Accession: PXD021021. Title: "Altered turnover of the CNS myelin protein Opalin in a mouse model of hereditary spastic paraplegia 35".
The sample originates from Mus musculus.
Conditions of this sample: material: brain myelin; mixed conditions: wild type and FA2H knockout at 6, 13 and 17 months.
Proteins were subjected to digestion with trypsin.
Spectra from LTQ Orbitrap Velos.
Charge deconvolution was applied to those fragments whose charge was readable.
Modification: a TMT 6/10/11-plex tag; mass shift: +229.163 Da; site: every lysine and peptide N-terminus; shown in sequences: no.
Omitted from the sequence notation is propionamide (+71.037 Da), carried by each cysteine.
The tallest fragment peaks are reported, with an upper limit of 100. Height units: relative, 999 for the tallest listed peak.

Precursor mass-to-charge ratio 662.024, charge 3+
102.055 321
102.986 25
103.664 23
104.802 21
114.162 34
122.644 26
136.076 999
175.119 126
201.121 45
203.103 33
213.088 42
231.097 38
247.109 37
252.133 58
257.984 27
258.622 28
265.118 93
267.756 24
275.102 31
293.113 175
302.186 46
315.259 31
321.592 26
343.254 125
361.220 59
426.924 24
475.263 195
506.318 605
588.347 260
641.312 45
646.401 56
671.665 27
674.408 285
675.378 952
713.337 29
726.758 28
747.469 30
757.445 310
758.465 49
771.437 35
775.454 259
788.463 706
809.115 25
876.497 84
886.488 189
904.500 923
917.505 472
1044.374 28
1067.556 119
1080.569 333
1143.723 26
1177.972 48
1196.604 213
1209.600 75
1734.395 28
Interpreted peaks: 175.119 [y1] | 361.220 [y3] | 475.263 [y4] | 588.347 [y5] | 675.378 [y6] | 788.463 [y7] | 917.505 [y8] | 1080.569 [y9] | 343.254 [b1] | 506.318 [b2] | 674.408 [b4] | 775.454 [b5] | 904.500 [b6] | 1067.556 [b7] | 1196.604 [b8] | 771.437 [y7-NH3] | 757.445 [b5-H2O] | 886.488 [b6-H2O] | 315.259 [a1] | 201.121 [IS internal] | 203.103 [TE-CO internal] | 213.088 [TE-H2O internal] | 231.097 [TE internal] | 265.118 [EY-CO internal] | 275.102 [EY-H2O internal] | 293.113 [EY internal] | 102.055 [immonium E] | 136.076 [immonium Y]
Candidate: LYPATEYEISLNSVR [very high]
PTMs: only the fixed ones | Theoretical neutral mass: 1983.0516 Da | Explained intensity: 89% | Cleavages seen: 12 of 14 | Protein match: Tenascin-R (Tnr, Q8BYI9) | Location: 923-937